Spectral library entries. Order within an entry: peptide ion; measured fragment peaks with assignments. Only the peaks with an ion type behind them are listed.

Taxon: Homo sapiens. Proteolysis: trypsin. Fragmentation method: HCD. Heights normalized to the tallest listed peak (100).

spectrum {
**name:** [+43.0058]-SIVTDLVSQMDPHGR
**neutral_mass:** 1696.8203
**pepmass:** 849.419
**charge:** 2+
mz:110.071 | h:9 | id:imm H / mz:173.128 | h:4 | id:internal VT-CO / mz:175.119 | h:13 | id:y(1) / mz:185.165 | h:3 | id:internal IV-CO
mz:201.123 | h:10 | id:internal VT / mz:213.160 | h:3 | id:internal IV / mz:216.134 | h:2 | id:a(2) / mz:217.082 | h:4 | id:internal TD
mz:226.119 | h:57 | id:b(2)-H2O / mz:229.118 | h:2 | id:internal DL / mz:232.140 | h:7 | id:y(2) / mz:235.119 | h:5 | id:internal PH
mz:244.129 | h:22 | id:b(2) / mz:298.140 | h:6 | id:internal VTD-H2O / mz:312.158 | h:2 | id:internal TDL-H2O / mz:315.202 | h:2 | id:a(3)
mz:316.150 | h:7 | id:internal VTD / mz:330.165 | h:4 | id:internal TDL / mz:343.198 | h:32 | id:b(3) / mz:352.172 | h:2 | id:y(3)-NH3
mz:369.198 | h:2 | id:y(3) / mz:426.235 | h:9 | id:b(4)-H2O / mz:429.234 | h:4 | id:internal IVTD / mz:444.247 | h:4 | id:b(4)
mz:448.242 | h:3 | id:y(4)-H2O / mz:449.225 | h:9 | id:y(4)-NH3 / mz:466.252 | h:100 | id:y(4) / mz:541.261 | h:6 | id:b(5)-H2O
mz:559.272 | h:5 | id:b(5) / mz:581.277 | h:4 | id:y(5) / mz:712.321 | h:3 | id:y(6) / mz:823.344 | h:2 | id:y(7)-NH3
mz:840.380 | h:3 | id:y(7) / mz:927.411 | h:23 | id:y(8) / mz:969.481 | h:2 | id:b(9)-NH3 / mz:1026.481 | h:12 | id:y(9)
mz:1139.561 | h:5 | id:y(10) / mz:1254.599 | h:2 | id:y(11) / mz:1255.596 | h:3 | id:y(11) M+1 / mz:1355.632 | h:7 | id:y(12)
}
Estimated confidence: 99%

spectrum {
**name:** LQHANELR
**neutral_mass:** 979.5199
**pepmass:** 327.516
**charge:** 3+
mz:110.072 | h:28 | id:imm H / mz:112.088 | h:2 | id:imm R-NH3 / mz:158.094 | h:9 | id:y(1)-NH3 / mz:175.120 | h:37 | id:y(1)
mz:181.109 | h:2 | id:internal HA-CO / mz:186.089 | h:2 | id:internal AN / mz:190.109 | h:4 | id:b(3)++ / mz:200.122 | h:2 | id:y(3)-H2O++
mz:209.105 | h:7 | id:internal HA / mz:225.125 | h:2 | id:b(2)-NH3 / mz:244.094 | h:2 | id:internal NE / mz:266.127 | h:7 | id:internal QH
mz:271.179 | h:6 | id:y(2)-NH3 / mz:282.650 | h:2 | id:b(5)++ / mz:288.205 | h:66 | id:y(2) / mz:315.134 | h:3 | id:internal ANE
mz:321.841 | h:2 | id:parent-NH3+++ / mz:323.149 | h:2 | id:internal HAN / mz:337.164 | h:4 | id:internal QHA / mz:361.198 | h:6 | id:b(3)-H2O
mz:361.685 | h:5 | id:y(6)-NH3++ / mz:370.199 | h:33 | id:y(6)++ / mz:379.212 | h:13 | id:b(3) / mz:399.238 | h:11 | id:y(3)-H2O
mz:417.250 | h:16 | id:y(3) / mz:425.223 | h:86 | id:y(7)-H2O++ / mz:425.718 | h:99 | id:y(7)-NH3++ / mz:434.231 | h:3 | id:y(7)++
mz:450.249 | h:3 | id:b(4) / mz:452.191 | h:3 | id:internal HANE / mz:513.285 | h:3 | id:y(4)-H2O / mz:514.268 | h:8 | id:y(4)-NH3
mz:531.293 | h:44 | id:y(4) / mz:584.319 | h:5 | id:y(5)-H2O / mz:585.304 | h:13 | id:y(5)-NH3 / mz:602.330 | h:100 | id:y(5)
mz:675.328 | h:2 | id:b(6)-H2O / mz:676.315 | h:2 | id:b(6)-NH3 / mz:693.332 | h:2 | id:b(6) / mz:739.392 | h:3 | id:y(6)
}
Estimated confidence: 99%

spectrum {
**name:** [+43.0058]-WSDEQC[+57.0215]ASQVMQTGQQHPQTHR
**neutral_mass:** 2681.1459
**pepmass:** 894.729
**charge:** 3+
mz:101.071 | h:4 | id:imm Q / mz:159.092 | h:86 | id:imm W / mz:175.120 | h:24 | id:y(1) / mz:202.098 | h:36 | id:a(1)
mz:203.067 | h:6 | id:internal SD / mz:216.098 | h:3 | id:internal SQ / mz:230.093 | h:49 | id:b(1) / mz:240.099 | h:5 | id:internal EQ-H2O
mz:245.078 | h:11 | id:internal DE / mz:258.110 | h:6 | id:internal EQ / mz:289.098 | h:3 | id:internal QC[+57.0215] / mz:312.179 | h:9 | id:y(2)
mz:315.168 | h:3 | id:internal SQV / mz:317.126 | h:11 | id:b(2) / mz:332.110 | h:17 | id:internal SDE / mz:373.138 | h:7 | id:internal DEQ
mz:386.204 | h:3 | id:internal ASQV / mz:413.228 | h:9 | id:y(3) / mz:414.143 | h:8 | id:b(3)-H2O / mz:432.153 | h:8 | id:b(3)
mz:447.168 | h:4 | id:internal QC[+57.0215]AS / mz:460.169 | h:12 | id:internal SDEQ / mz:541.288 | h:3 | id:y(4) / mz:544.774 | h:4 | id:y(9)++
mz:561.196 | h:12 | id:b(4) / mz:595.297 | h:8 | id:y(10)++ / mz:638.340 | h:100 | id:y(5) / mz:650.814 | h:4 | id:y(11)-NH3++
mz:659.326 | h:4 | id:y(11)++ / mz:689.257 | h:4 | id:b(5) / mz:724.847 | h:17 | id:y(12)++ / mz:774.382 | h:11 | id:y(13)++
mz:775.400 | h:27 | id:y(6) / mz:829.898 | h:4 | id:y(14)-NH3++ / mz:832.260 | h:3 | id:b(6)-NH3 / mz:838.412 | h:10 | id:y(14)++
mz:849.286 | h:6 | id:b(6) / mz:881.929 | h:22 | id:y(15)++ / mz:903.458 | h:10 | id:y(7) / mz:917.447 | h:18 | id:y(16)++
mz:917.949 | h:22 | id:y(16)++ M+1 / mz:988.452 | h:3 | id:y(17)-H2O++ / mz:988.949 | h:6 | id:y(17)-NH3++ / mz:997.461 | h:27 | id:y(17)++
mz:1052.980 | h:7 | id:y(18)-NH3++ / mz:1053.481 | h:11 | id:y(18)-NH3++ M+1 / mz:1061.491 | h:10 | id:y(18)++ / mz:1088.539 | h:14 | id:y(9)
mz:1117.505 | h:4 | id:y(19)-NH3++ / mz:1126.016 | h:5 | id:y(19)++ / mz:1126.516 | h:8 | id:y(19)++ M+1 / mz:1183.524 | h:5 | id:y(20)++
mz:1184.028 | h:9 | id:y(20)++ M+1 / mz:1189.588 | h:14 | id:y(10) / mz:1218.538 | h:4 | id:y(21)-NH3++ / mz:1227.042 | h:13 | id:y(21)++
mz:1317.643 | h:7 | id:y(11) / mz:1448.687 | h:5 | id:y(12)
}
Estimated confidence: 99%

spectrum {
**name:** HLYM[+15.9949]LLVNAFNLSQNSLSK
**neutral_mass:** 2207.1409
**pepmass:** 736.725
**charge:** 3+
mz:110.072 | h:20 | id:imm H / mz:120.081 | h:81 | id:imm F / mz:129.103 | h:10 | id:y(1)-H2O / mz:130.087 | h:7 | id:y(1)-NH3
mz:136.076 | h:5 | id:imm Y / mz:147.113 | h:8 | id:y(1) / mz:158.093 | h:10 | id:internal NA-CO / mz:173.129 | h:4 | id:internal LS-CO
mz:186.088 | h:13 | id:internal NA / mz:191.119 | h:7 | id:internal AF-CO / mz:200.140 | h:10 | id:internal NL-CO / mz:201.124 | h:3 | id:internal LS
mz:202.083 | h:3 | id:internal NS / mz:214.119 | h:16 | id:internal VN / mz:216.099 | h:7 | id:internal SQ / mz:216.135 | h:4 | id:y(2)-H2O
mz:219.114 | h:4 | id:internal AF / mz:223.156 | h:15 | id:a(2) / mz:228.135 | h:5 | id:internal NL / mz:234.124 | h:3 | id:internal FN-CO
mz:234.146 | h:25 | id:y(2) / mz:243.109 | h:3 | id:internal QN / mz:251.151 | h:28 | id:b(2) / mz:262.119 | h:17 | id:internal FN
mz:281.129 | h:14 | id:b(4)++ / mz:285.156 | h:8 | id:internal VNA / mz:297.156 | h:3 | id:internal NLS-H2O / mz:311.107 | h:3 | id:internal YM[+15.9949]
mz:315.167 | h:4 | id:internal NLS / mz:327.204 | h:4 | id:internal LVN / mz:330.142 | h:6 | id:internal SQN / mz:333.157 | h:9 | id:internal NAF
mz:337.671 | h:10 | id:b(5)++ / mz:347.230 | h:8 | id:y(3) / mz:375.203 | h:3 | id:internal FNL / mz:394.213 | h:28 | id:b(6)++
mz:396.204 | h:6 | id:b(3)-H2O / mz:414.215 | h:10 | id:b(3) / mz:417.174 | h:5 | id:internal SQNS / mz:424.191 | h:7 | id:internal LYM[+15.9949]
mz:434.262 | h:15 | id:y(4) / mz:443.748 | h:14 | id:b(7)++ / mz:447.200 | h:3 | id:internal NAFN / mz:497.252 | h:3 | id:b(4)-CH4SO
mz:500.769 | h:5 | id:b(8)++ / mz:531.279 | h:4 | id:y(5)-NH3 / mz:536.288 | h:63 | id:b(9)++ / mz:537.274 | h:4 | id:internal LYM[+15.9949]L
mz:548.305 | h:21 | id:y(5) / mz:561.250 | h:37 | id:b(4) / mz:610.337 | h:6 | id:b(5)-CH4SO / mz:646.340 | h:13 | id:a(5)
mz:658.355 | h:3 | id:y(6)-H2O / mz:659.336 | h:9 | id:y(6)-NH3 / mz:674.335 | h:96 | id:b(5) / mz:676.365 | h:16 | id:y(6)
mz:723.386 | h:4 | id:b(12)++ / mz:723.421 | h:10 | id:b(6)-CH4SO / mz:723.886 | h:4 | id:b(12)++ M+1 / mz:745.385 | h:5 | id:y(7)-H2O
mz:746.368 | h:5 | id:y(7)-NH3 / mz:759.425 | h:11 | id:a(6) / mz:763.396 | h:100 | id:y(7) / mz:787.419 | h:82 | id:b(6)
mz:822.489 | h:7 | id:b(7)-CH4SO / mz:858.491 | h:3 | id:a(7) / mz:876.481 | h:38 | id:y(8) / mz:886.489 | h:40 | id:b(7)
mz:936.530 | h:3 | id:b(8)-CH4SO / mz:972.505 | h:4 | id:y(9)-H2O / mz:973.497 | h:13 | id:y(9)-NH3 / mz:990.524 | h:57 | id:y(9)
mz:1000.531 | h:21 | id:b(8) / mz:1007.570 | h:8 | id:b(9)-CH4SO / mz:1043.575 | h:3 | id:a(9) / mz:1071.568 | h:34 | id:b(9)
mz:1120.568 | h:8 | id:y(10)-NH3 / mz:1137.593 | h:30 | id:y(10) / mz:1191.602 | h:3 | id:y(11)-NH3 / mz:1208.631 | h:6 | id:y(11)
mz:1218.635 | h:5 | id:b(10) / mz:1305.645 | h:5 | id:y(12)-NH3 / mz:1322.674 | h:10 | id:y(12) / mz:1332.679 | h:5 | id:b(11)
mz:1421.741 | h:3 | id:y(13)
}
Estimated confidence: 99%